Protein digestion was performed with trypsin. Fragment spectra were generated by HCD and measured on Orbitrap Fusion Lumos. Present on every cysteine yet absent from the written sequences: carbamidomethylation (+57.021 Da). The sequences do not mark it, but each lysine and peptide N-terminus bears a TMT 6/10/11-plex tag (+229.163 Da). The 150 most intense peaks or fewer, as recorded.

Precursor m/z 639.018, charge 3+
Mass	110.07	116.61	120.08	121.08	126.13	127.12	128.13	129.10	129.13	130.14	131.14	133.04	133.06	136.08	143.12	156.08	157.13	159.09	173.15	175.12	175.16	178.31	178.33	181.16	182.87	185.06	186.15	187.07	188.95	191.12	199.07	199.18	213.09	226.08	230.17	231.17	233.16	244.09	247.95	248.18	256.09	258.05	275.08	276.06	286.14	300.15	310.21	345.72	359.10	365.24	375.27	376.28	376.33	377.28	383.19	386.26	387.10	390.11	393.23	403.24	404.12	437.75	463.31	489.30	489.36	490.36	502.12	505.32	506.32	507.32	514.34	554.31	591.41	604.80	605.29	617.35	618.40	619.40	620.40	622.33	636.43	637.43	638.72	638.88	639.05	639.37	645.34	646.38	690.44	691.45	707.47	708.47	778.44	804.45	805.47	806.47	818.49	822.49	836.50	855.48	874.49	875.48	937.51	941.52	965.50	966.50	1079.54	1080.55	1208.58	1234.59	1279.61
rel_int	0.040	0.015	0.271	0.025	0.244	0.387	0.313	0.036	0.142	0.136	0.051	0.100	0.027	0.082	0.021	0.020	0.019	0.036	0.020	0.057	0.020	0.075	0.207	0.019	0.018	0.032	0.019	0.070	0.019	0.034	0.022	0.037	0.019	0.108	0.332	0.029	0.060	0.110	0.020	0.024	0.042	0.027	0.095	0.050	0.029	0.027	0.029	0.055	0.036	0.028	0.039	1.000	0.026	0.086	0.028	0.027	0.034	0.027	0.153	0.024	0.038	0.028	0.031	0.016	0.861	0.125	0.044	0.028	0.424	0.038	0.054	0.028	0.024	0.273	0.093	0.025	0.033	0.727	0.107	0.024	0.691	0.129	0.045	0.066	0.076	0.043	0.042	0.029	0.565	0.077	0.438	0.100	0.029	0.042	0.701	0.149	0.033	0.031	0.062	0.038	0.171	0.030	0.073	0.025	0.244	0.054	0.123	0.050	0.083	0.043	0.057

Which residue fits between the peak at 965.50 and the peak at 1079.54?
Spacing 114.04 -> asparagine (N), residue mass 114.04.

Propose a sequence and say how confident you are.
{"YLLADCNEAFIK": "99%"}

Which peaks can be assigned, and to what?
Imm-F = 120.08, Imm-F+i = 121.08, reporter = 126.13, reporter = 127.12, reporter = 128.13, reporter = 129.13, reporter = 130.14, reporter = 131.14, Imm-C(cam) = 133.04, Imm-Y = 136.08, internal-AD = 187.07, internal-NE-H2O = 226.08, whole tag = 230.17, whole tag+i = 231.17, internal-NE = 244.09, internal-CN = 275.08, internal-DC = 276.06, internal-LAD = 300.15, y3-NH3^2 = 310.21, y4-NH3^2 = 345.72, a1 = 365.24, y1 = 376.28, y1+i = 377.28, internal-DCN = 390.11, b1 = 393.23, internal-CNE = 404.12, y2 = 489.36, y2+i = 490.36, b2 = 506.32, b2+i = 507.32, a3 = 591.41, y8-NH3^2 = 604.80, y8-NH3^2+i = 605.29, b3 = 619.40, b3+i = 620.40, y3 = 636.43, y3+i = 637.43, b4 = 690.44, b4+i = 691.45, y4 = 707.47, y4+i = 708.47, b5 = 805.47, b5+i = 806.47, y5-H2O = 818.49, y5 = 836.50, a6 = 937.51, b6 = 965.50, b6+i = 966.50, b7 = 1079.54, b7+i = 1080.55, b8 = 1208.58, b9 = 1279.61

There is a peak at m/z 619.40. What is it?
Ion b3 is the peak at m/z 619.40: the first 3 residues (YLL), charge 1+.

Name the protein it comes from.
Double-strand-break repair protein rad21 homolog (RAD21, O60216), residues 73 to 84.

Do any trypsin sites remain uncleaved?
Count: 0.

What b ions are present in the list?
b1, b2, b3, b4, b5, b6, b7, b8 and b9.